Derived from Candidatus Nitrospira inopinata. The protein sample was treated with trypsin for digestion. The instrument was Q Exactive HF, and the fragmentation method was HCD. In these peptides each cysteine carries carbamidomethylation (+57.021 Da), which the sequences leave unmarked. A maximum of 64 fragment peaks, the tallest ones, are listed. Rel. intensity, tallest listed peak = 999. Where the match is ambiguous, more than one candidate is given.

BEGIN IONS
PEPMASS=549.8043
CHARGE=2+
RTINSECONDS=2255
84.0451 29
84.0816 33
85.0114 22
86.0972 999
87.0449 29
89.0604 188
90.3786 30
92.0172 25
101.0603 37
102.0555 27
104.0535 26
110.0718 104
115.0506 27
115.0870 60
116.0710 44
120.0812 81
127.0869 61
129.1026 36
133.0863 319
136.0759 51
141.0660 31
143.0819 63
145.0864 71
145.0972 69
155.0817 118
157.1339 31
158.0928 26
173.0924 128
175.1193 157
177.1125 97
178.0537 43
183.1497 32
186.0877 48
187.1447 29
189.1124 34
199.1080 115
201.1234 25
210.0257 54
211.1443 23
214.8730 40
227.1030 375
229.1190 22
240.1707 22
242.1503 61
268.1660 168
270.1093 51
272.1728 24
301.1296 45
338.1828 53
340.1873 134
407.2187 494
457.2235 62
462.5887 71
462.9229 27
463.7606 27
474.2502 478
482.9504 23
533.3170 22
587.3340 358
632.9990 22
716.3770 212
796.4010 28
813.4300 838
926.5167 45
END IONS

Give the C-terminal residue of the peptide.
Arginine, R.

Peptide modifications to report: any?
No, none.

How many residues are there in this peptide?
It has 10 residues.

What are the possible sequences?
* ATLPELPMAR | almost certain

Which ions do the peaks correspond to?
175.12 y1, 474.25 y4, 587.33 y5, 716.38 y6, 813.43 y7, 407.22 y7^2, 926.52 y8, 463.76 y8^2, 173.09 b2, 158.09 y1-NH3, 457.22 y4-NH3, 796.40 y7-NH3, 155.08 b2-H2O, 268.17 b3-H2O, 145.10 a2, 183.15 int(LP-CO), 199.11 int(PE-CO), 211.14 int(LP), 227.10 int(PE), 340.19 int(LPE), 84.05 imm. E-H2O, 86.10 imm. L/I, 102.06 imm. E, 104.05 imm. M

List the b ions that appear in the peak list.
b2.

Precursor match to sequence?
The m/z calculates to 549.8024, so the error is +3.4 ppm.

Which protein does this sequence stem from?
Aspartyl/glutamyl-tRNA(Asn/Gln) amidotransferase subunit B (gatB, A0A0S4KSA2), residues 292 to 301.